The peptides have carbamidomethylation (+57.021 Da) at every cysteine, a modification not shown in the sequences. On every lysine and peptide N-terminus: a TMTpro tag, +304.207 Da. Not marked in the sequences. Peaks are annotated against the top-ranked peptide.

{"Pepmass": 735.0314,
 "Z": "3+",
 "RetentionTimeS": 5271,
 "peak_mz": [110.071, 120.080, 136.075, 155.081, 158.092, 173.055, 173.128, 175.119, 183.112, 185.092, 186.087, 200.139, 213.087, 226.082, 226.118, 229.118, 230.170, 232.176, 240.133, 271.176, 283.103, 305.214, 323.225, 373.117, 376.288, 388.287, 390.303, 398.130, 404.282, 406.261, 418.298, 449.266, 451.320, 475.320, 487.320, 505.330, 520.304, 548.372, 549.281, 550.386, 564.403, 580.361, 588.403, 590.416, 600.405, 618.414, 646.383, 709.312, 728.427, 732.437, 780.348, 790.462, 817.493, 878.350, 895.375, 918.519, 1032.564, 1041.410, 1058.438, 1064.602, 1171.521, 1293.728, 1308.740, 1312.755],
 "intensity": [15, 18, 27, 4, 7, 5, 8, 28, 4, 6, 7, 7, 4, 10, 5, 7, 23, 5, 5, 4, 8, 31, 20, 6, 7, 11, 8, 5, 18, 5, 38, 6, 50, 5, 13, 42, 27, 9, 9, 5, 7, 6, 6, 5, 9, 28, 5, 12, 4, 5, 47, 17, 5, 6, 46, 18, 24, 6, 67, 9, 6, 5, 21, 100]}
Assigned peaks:
| m/z | ion |
|---|---|
| 175.119 | y_1 |
| 549.281 | y_4 |
| 709.312 | y_5 |
| 780.348 | y_6 |
| 895.375 | y_7 |
| 1058.438 | y_8 |
| 1171.521 | y_9 |
| 418.298 | b_1 |
| 505.330 | b_2 |
| 618.414 | b_3 |
| 790.462 | b_5 |
| 918.519 | b_6 |
| 1032.564 | b_7 |
| 158.092 | y_1-NH3 |
| 271.176 | y_2-NH3 |
| 878.350 | y_7-NH3 |
| 1041.410 | y_8-NH3 |
| 487.320 | b_2-H2O |
| 600.405 | b_3-H2O |
| 390.303 | a_1 |
| 590.416 | a_3 |
| 173.055 | int DG |
| 186.087 | int GQ |
| 229.118 | int LD |
| 136.075 | imm. Y |
| 305.214 | tag ion |
Best hit: LSLDGQNIYN(+0.98)ACCTLR
How sure: 99%
Close rivals: none
Modifications: deamidation on N10
Formula: C86[13C]7H152N24[15N]2O31S2
Monoisotopic mass: 2202.0734 Da
Mass error: -0.5 ppm
From protein: Polypyrimidine tract-binding protein 1 (Ptbp1, P17225)
Protein positions: 238-253
Taxon: Mus musculus

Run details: Source species: Mus musculus. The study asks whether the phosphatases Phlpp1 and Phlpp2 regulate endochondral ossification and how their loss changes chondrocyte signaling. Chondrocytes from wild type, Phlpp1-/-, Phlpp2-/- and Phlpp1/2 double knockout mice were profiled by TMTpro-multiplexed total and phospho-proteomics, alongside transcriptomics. Experimental condition: material: chondrocytes; extract: total protein (unenriched); fraction: 04. Protease used: trypsin. For these measurements the instrument was Orbitrap Fusion Lumos.